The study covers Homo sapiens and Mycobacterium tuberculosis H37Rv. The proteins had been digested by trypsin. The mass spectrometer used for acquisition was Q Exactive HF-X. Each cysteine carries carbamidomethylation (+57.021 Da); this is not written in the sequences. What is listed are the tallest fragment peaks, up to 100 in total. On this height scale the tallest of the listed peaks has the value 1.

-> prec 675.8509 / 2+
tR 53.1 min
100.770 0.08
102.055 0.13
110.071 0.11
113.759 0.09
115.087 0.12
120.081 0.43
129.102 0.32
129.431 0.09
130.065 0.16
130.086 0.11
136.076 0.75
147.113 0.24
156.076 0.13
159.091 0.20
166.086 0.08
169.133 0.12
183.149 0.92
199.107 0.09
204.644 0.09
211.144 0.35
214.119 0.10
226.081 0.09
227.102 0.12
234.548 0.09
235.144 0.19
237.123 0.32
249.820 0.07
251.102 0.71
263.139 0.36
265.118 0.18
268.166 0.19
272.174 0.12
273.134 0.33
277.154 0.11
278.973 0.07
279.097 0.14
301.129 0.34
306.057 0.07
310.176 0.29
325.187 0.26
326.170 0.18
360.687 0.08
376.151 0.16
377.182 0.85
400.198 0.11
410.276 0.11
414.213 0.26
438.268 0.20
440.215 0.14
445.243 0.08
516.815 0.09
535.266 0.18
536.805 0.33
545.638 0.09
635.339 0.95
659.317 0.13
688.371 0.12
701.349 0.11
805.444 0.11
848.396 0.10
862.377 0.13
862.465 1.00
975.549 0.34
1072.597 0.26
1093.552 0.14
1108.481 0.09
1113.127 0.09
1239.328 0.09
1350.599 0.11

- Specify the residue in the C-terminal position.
  Lysine (K).

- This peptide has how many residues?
  Residues: 12.

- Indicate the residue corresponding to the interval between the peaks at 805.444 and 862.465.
  A gap of 57.021 fits glycine (G), residue mass 57.021.

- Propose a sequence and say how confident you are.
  {"DYPLGGIPVEYK": "99%"}

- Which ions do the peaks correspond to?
  147.113 = y1 +K, 310.176 = y2 +Y, 635.339 = y5 +PVE, 805.444 = y7 +GI, 862.465 = y8 +G, 975.549 = y9 +L, 1072.597 = y10 +P, 536.805 = y10 2+, 279.097 = b2 +DY, 376.151 = b3 +P, 129.102 = y1-H2O, 130.086 = y1-NH3, 251.102 = a2, 268.166 = internal PLG, 325.187 = internal PLGG, 326.170 = internal PVE, 438.268 = internal PLGGI, 102.055 = immonium E, 136.076 = immonium Y

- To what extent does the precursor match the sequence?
  The deviation from the calculated m/z of 675.8506 is +0.4 ppm.

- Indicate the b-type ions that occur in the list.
  b2 and b3.